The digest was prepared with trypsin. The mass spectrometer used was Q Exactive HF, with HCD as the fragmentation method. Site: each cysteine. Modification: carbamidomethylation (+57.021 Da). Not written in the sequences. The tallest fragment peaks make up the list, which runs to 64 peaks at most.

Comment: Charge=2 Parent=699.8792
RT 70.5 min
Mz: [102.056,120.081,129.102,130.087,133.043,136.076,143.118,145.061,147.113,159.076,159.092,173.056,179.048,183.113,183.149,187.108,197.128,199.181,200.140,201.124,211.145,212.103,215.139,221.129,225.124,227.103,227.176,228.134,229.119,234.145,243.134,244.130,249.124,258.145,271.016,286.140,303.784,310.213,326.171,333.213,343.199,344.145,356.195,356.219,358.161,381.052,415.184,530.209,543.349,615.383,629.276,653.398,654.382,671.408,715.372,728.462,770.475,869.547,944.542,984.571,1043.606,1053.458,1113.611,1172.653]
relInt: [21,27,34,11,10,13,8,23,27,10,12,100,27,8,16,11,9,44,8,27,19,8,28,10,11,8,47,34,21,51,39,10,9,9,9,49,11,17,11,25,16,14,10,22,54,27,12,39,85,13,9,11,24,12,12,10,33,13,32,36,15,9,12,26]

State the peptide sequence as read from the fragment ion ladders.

Converting the precursor at m/z 699.8792 (2+) to neutral mass gives 1397.744 Da.

y series read C-terminus first; origin at water plus a proton (19.018):
y1 147.113: +128.095 = K
y2 234.145: +87.032 = S
y3 333.213: +99.068 = V
y5 543.349: +210.136 = a gap consistent with L/I + P
y6 671.408: +128.059 = Q
y7 770.475: +99.067 = V
y8 869.547: +99.072 = V
y9 984.571: +115.024 = D
y10 1113.611: +129.040 = E
Mass difference, last y ion to MH+: 285.14 = a gap consistent with E + R, or V + W

For the b series, read from the N-terminus and start from a proton (1.007):
b(n) 173.056: +172.049 = a gap consistent with D + G
b(n) 286.140: +113.084 = L/I
b(n) 415.184: +129.044 = E
b(n) 530.209: +115.025 = D
b(n) 629.276: +99.067 = V

These singly charged ions give only part of the sequence: <172.049>LEDVVQ<210.136>VSK. Leu and Ile weigh the same, so both are written L.

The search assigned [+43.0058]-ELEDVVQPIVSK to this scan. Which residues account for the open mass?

172.049: [+43.0058]-E, 172.048 by calculation
210.136: PI, 210.137 by calculation
Whole peptide: calculated 1397.740 Da, measured 1397.744.

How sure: 90%
Matched peaks: 147.113 (y1); 234.145 (y2); 333.213 (y3); 543.349 (y5); 671.408 (y6); 770.475 (y7); 869.547 (y8); 984.571 (y9); 1113.611 (y10); 173.056 (b1); 286.140 (b2); 415.184 (b3); 530.209 (b4); 629.276 (b5); 129.102 (y1-H2O); 130.087 (y1-NH3); 653.398 (y6-H2O); 654.382 (y6-NH3); 145.061 (a1); 258.145 (a2); 183.149 (int(PI-CO)); 187.108 (int(VS)); 200.140 (int(VQ-CO)); 211.145 (int(PI)); 215.139 (int(LE-CO)); 225.124 (int(LE-H2O)); 228.134 (int(VQ)); 243.134 (int(LE)); 310.213 (int(PIV)); 344.145 (int(EDV)); 358.161 (int(LED)); 102.056 (imm E)